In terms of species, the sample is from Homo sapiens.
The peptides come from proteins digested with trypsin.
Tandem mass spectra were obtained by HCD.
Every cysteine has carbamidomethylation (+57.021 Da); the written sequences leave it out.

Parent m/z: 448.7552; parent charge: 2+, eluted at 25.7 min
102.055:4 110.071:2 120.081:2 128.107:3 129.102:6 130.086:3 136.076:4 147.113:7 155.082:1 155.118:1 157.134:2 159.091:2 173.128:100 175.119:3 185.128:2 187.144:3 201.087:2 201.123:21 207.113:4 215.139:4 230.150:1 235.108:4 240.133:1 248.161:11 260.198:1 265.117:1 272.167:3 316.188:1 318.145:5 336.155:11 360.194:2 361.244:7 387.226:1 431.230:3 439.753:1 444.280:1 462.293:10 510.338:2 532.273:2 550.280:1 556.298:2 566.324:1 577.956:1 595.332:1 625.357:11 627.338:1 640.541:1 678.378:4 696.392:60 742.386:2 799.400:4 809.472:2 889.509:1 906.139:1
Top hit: SIAYTLTK - 0.99
Mods: none
Molecular formula: C41H69N9O13
Calculated mass: 895.5015 Da
Precursor error: -6.3 ppm
Cleavages seen: 7 of 7
Taxon: Homo sapiens
Annotation: y1-H2O = 129.102 | y1-NH3 = 130.086 | Imm-Y = 136.076 | y1 = 147.113 | int IA-CO = 157.134 | a2 = 173.128 | int IA = 185.128 | int TL-CO = 187.144 | b2 = 201.123 | int AY-CO = 207.113 | int TL = 215.139 | y2-H2O = 230.150 | int AY = 235.108 | y2 = 248.161 | int YT = 265.117 | int TLT = 316.188 | int AYT-H2O = 318.145 | int AYT = 336.155 | y3 = 361.244 | parent-H2O²⁺ = 439.753 | y4-H2O = 444.280 | y4 = 462.293 | y5 = 625.357 | y6-H2O = 678.378 | y6 = 696.392 | y7 = 809.472